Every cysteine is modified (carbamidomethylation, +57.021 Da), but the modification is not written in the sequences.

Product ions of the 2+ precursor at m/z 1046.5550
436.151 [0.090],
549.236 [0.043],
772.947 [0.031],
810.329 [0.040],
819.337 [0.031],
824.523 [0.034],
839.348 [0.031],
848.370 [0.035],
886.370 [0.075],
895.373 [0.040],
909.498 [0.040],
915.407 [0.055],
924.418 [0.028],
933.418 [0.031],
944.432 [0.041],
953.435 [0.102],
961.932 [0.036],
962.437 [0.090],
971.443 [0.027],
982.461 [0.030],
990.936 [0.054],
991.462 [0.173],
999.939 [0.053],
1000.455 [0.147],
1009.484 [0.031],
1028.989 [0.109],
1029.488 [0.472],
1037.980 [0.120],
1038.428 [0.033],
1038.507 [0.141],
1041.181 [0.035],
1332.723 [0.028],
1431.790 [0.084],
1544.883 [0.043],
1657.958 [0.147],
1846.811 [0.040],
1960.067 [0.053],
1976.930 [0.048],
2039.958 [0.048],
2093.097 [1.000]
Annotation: y(4) (436.15), y(5) (549.24), b(7) (824.52)
Best match: KLVQLLEEYSQVLICAAD - tentative

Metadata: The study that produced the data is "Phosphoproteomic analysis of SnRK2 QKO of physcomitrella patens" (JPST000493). The study looks for phosphoproteins that act downstream of SnRK2 protein kinases in abscisic acid (ABA) signalling in the moss Physcomitrella patens. Phosphoproteomes of a SnRK2 quadruple knockout mutant were measured by label-free LC-MS/MS, presumably alongside wild type. Enzymatic digestion was performed using trypsin. Measured on TripleTOF 5600.